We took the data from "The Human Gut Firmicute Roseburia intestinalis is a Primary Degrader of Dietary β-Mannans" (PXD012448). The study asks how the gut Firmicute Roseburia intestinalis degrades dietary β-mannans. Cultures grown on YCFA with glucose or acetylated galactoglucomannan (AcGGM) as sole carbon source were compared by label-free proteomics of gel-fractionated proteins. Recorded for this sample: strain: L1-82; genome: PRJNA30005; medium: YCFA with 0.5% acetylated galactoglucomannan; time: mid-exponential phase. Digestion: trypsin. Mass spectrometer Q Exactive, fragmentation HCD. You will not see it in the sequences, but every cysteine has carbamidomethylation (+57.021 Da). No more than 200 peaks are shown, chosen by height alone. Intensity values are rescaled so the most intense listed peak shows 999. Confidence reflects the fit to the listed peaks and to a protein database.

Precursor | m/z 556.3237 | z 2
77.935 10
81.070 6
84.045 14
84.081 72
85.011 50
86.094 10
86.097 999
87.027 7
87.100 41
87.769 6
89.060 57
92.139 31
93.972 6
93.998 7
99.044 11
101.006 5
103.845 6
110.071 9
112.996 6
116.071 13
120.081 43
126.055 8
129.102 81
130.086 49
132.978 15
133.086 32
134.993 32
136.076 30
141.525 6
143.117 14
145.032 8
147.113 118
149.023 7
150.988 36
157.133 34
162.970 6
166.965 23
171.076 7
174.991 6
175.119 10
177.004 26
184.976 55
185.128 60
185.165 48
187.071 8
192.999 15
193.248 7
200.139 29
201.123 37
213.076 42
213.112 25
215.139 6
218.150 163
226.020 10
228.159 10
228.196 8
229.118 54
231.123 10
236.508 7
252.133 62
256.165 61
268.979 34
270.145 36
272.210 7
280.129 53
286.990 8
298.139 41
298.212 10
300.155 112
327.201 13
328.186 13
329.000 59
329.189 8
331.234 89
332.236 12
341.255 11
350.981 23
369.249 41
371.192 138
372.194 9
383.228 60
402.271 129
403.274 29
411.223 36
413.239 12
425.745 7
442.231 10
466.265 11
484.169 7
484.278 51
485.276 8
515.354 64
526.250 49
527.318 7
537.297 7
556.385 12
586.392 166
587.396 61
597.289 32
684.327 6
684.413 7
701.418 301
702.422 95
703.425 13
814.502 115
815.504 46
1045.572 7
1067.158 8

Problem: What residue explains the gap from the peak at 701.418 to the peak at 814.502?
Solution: The spacing comes out at 113.084. That corresponds to leucine or isoleucine (L/I), residue mass 113.084.

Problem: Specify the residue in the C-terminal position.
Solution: It is lysine (K).

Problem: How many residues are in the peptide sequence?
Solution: Its length is 11 residues.

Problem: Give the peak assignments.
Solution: [(84.045, "a1+"), (84.081, "imm(K-NH3)"), (86.097, "imm(L/I)"), (87.100, "imm(L/I) isotope"), (129.102, "y1-H2O+"), (130.086, "y1-NH3+"), (147.113, "y1+"), (157.133, "internal-AL-CO"), (171.076, "a2+"), (185.128, "internal-AL"), (187.071, "internal-DA"), (200.139, "y2-H2O+"), (201.123, "y2-NH3+"), (218.150, "y2+"), (229.118, "internal-LD"), (256.165, "internal-ALA"), (270.145, "a3+"), (280.129, "b3-H2O+"), (298.139, "b3+"), (298.212, "internal-LAL"), (300.155, "internal-LDA"), (328.186, "internal-VLD"), (331.234, "y3+"), (332.236, "y3+ isotope"), (369.249, "internal-ALAL"), (371.192, "internal-DALA"), (372.194, "internal-DALA isotope"), (383.228, "a4+"), (402.271, "y4+"), (403.274, "y4+ isotope"), (411.223, "b4+"), (413.239, "internal-LDAL"), (515.354, "y5+"), (526.250, "b5+"), (586.392, "y6+"), (587.396, "y6+ isotope"), (597.289, "b6+"), (701.418, "y7+"), (702.422, "y7+ isotope"), (703.425, "y7+ 2nd isotope"), (814.502, "y8+"), (815.504, "y8+ isotope")]

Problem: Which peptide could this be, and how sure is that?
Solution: (pyro)-QSVLDALALAK, probability 99%

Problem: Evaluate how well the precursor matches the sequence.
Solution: Theory gives m/z 556.3215; the error is then +3.9 ppm.

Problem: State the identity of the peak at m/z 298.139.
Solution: The identity of the m/z 298.139 peak is b3+: the first 3 residues (QSV), charge 1+.

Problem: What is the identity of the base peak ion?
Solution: m/z 86.097 corresponds to imm(L/I), i.e. the immonium ion of leucine or isoleucine.

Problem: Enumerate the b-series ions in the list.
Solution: b3, b4, b5 and b6.